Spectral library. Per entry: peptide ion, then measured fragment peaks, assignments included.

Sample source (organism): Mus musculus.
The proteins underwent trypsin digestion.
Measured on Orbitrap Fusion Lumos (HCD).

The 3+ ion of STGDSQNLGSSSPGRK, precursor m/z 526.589
<pre>
129.101	0.145 = y1-18
136.075	0.181
143.081	0.303
147.112	0.061 = y1
161.091	0.467 = a2
171.076	0.110 = b2-18
173.487	0.103
181.096	0.114
189.086	0.343 = b2
216.097	0.092 = internal SQ
233.131	0.128
244.165	0.118
335.150	0.078
388.206	0.099 = y8^2
407.229	0.070
445.202	0.102
457.288	0.372 = y4
501.770	0.123 = y10^2
544.318	0.192 = y5
557.289	0.094 = y11-17^2
609.316	0.351 = y12^2
631.352	0.199 = y6
646.240	0.090
647.313	0.094
654.247	0.087
666.829	0.167 = y13^2
672.264	0.069 = b7-18
675.786	0.061
686.335	0.134 = y14-18^2
690.273	0.060 = b7
695.340	0.970 = y14^2
718.384	0.230 = y7
729.369	0.166
745.869	0.076 = y15^2
757.392	0.074 = y8-18
775.407	1.000 = y8
790.353	0.129
809.309	0.065
888.492	0.187 = y9
1002.534	0.188 = y10
</pre>
Match confidence: 99%